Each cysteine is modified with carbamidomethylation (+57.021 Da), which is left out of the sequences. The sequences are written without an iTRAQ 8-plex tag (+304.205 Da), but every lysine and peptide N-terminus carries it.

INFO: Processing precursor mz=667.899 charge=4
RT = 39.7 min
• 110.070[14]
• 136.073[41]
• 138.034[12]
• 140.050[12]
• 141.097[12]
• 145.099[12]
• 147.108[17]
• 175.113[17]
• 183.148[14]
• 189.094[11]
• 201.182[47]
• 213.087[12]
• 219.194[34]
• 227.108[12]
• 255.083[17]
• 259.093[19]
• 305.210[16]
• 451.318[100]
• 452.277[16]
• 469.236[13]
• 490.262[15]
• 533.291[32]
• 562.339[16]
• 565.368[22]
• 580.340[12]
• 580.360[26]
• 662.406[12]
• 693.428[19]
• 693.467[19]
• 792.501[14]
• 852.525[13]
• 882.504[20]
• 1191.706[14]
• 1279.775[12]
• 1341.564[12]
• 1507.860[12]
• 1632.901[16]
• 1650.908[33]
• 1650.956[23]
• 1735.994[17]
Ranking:
* KDPLESIDSGLLVIEK (prob. 90%)
Mods: only the fixed ones
Formula: C99[13C]21H206N27[15N]3O36
Calculated monoisotopic mass: 2667.5827 Da
Matched intensity: 31%
Backbone bonds with an ion: 7 of 15
Protein match: Mg-protoporphyrin IX chelatase (Ahy_A03g011472, A0A445DQT9)
Protein positions: 757-772
Measured neutral mass: 2667.567 Da
Assigned peaks:
  451.318 y1
  1650.908 b10
  580.360 y2
  882.504 b11 2+
  305.210 intact tag
  1632.901 b10-H2O
  792.501 y4
  1191.706 b5
  852.525 b2

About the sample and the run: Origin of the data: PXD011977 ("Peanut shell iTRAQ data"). The sample material stems from Arachis hypogaea. Experimental condition: run type: fraction series; material: shell; extract: high-pH reversed-phase peptide fraction; itraq channels: mixed treatment conditions. The proteins underwent trypsin digestion. The instrument in this experiment was TripleTOF 5600.